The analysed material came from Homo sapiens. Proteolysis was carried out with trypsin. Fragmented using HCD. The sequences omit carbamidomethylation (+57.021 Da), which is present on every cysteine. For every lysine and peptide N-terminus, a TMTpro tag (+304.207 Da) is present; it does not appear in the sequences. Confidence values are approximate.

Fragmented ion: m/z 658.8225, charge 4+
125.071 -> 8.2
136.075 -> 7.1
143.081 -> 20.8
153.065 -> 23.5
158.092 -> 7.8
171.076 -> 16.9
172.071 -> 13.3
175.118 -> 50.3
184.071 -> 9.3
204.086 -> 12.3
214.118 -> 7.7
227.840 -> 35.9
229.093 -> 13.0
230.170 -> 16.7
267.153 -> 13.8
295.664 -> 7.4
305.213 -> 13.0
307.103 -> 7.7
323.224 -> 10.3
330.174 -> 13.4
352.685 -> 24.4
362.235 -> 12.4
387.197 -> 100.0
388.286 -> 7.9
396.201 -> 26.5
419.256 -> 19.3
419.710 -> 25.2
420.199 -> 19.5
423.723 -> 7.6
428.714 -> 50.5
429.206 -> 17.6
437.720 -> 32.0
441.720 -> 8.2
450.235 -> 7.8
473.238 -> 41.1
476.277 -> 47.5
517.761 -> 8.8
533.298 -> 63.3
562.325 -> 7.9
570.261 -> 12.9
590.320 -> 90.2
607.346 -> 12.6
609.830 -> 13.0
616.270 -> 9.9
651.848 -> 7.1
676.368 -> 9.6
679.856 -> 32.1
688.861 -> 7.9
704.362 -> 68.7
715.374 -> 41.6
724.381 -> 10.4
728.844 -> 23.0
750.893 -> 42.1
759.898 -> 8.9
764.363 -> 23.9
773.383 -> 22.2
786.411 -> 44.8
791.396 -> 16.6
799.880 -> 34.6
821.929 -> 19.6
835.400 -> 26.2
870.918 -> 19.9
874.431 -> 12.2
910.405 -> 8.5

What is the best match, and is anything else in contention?
1. GGGGGNSTAAAAGGNQKNS[Phospho]PDR, firm

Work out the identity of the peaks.
| m/z | ion |
|---|---|
| 143.08 | int AA |
| 158.09 | y_1-NH3 |
| 172.07 | int GN |
| 175.12 | y_1 |
| 214.12 | int AAA |
| 229.09 | int GGN |
| 305.21 | cleaved tag |
| 362.24 | b_1 |
| 387.20 | y_3 |
| 419.26 | b_2 |
| 476.28 | b_3 |
| 533.30 | b_4 |
| 562.33 | a_5 |
| 570.26 | y_5-H3PO4 |
| 590.32 | b_5 |
| 676.37 | a_6 |
| 679.86 | y_10-H3PO4(2+) |
| 704.36 | b_6 |
| 715.37 | y_11-H3PO4(2+) |
| 728.84 | y_10(2+) |
| 750.89 | y_12-H3PO4(2+) |
| 764.36 | y_11(2+) |
| 773.38 | b_7-H2O |
| 786.41 | y_13-H3PO4(2+) |
| 791.40 | b_7 |
| 799.88 | y_12(2+) |
| 821.93 | y_14-H3PO4(2+) |
| 835.40 | y_13(2+) |
| 870.92 | y_14(2+) |
| 874.43 | b_8-H2O |